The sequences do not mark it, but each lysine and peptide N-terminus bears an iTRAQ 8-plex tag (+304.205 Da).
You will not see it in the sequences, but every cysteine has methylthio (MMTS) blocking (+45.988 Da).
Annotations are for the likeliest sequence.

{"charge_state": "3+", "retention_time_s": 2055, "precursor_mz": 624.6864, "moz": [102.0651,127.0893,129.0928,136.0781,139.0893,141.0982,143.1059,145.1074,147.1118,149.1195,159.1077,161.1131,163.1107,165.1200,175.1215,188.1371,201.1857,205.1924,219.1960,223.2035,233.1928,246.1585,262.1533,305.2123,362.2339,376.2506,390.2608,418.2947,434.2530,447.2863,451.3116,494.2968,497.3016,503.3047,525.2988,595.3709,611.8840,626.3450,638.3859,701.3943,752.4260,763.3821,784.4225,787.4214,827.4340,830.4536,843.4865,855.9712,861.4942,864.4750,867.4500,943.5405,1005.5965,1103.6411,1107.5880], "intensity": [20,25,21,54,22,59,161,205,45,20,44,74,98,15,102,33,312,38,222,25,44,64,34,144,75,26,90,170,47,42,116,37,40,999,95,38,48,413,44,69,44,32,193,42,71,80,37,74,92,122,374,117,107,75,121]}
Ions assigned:
136.08  Imm-Y
175.12  y1
305.21  whole tag
362.23  b1
390.26  y4²⁺
494.30  y6-H2O²⁺
497.30  a2
503.30  y6²⁺
525.30  b2
638.39  b3
752.43  b4
867.45  b5
1005.60  y6
Call: GYLNDPEATKR
Match confidence: firm, 99%
Modifications: only the fixed ones
Intensity explained: 38%
Backbone bonds with an ion: 7 of 10
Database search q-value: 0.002
Precursor neutral mass: 1871.037 Da

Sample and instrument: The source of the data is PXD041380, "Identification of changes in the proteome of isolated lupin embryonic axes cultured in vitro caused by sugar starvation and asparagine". Species in the dataset: Lupinus albus and Lupinus mutabilis. The study asks how sugar starvation and asparagine feeding change the proteome of lupin embryonic axes, with a focus on lipid breakdown, peroxisomes and autophagy. Embryonic axes of white lupin and Andean lupin were isolated from imbibed seeds and cultured for 96 h in the dark on Heller medium with or without 60 mM sucrose, each with or without 35 mM asparagine. Proteins were compared by multiplexed iTRAQ labelling in three independent experiments. Proteolytic enzyme: trypsin. MS/MS acquired on Q Exactive.